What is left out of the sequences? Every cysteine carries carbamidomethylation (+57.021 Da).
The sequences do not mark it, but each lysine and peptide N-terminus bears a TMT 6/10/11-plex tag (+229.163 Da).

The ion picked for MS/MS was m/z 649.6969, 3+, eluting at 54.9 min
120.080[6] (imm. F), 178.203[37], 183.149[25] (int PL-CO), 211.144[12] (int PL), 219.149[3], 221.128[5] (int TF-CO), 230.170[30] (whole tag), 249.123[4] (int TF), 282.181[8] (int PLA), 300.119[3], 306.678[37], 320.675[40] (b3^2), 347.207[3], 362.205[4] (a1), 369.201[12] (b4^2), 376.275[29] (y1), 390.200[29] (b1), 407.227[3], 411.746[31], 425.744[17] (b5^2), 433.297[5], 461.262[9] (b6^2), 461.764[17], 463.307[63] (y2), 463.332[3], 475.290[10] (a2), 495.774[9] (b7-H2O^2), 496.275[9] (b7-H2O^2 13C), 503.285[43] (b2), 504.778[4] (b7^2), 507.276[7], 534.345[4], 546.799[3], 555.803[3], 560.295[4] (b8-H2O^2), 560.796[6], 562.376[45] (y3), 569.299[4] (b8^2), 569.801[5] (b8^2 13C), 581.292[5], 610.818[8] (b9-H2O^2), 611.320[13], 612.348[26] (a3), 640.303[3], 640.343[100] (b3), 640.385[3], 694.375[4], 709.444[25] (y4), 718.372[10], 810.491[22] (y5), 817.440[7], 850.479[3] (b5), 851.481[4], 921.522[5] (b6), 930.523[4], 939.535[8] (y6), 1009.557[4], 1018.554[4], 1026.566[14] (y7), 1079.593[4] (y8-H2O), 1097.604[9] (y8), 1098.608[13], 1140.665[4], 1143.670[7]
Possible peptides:
1) CLHPLASETFVSK, probability 99%
Modified residues: only the fixed ones
Theoretical neutral mass: 1946.0701 Da
Precursor mass error: -0.6 ppm
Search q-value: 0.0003
From protein: Four and a half LIM domains protein 1 (Fhl1, P97447)
Protein positions: 71-83
Measured neutral mass: 1946.069 Da
Order not shown by the fragments: none

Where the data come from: The sample was prepared from Mus musculus. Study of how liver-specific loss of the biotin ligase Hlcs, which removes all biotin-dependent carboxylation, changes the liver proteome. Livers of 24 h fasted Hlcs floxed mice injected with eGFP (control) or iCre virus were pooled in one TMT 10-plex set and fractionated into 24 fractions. Sample details: run type: fraction series; material: liver; genotype: Hlcs floxed; time: 24 h fasted; tmt mix: eGFP-injected control and iCre-injected Hlcs liver knockout; fraction: 9. The enzyme used for digestion was trypsin. For these measurements the instrument was Orbitrap Fusion Lumos and fragmentation was done by HCD.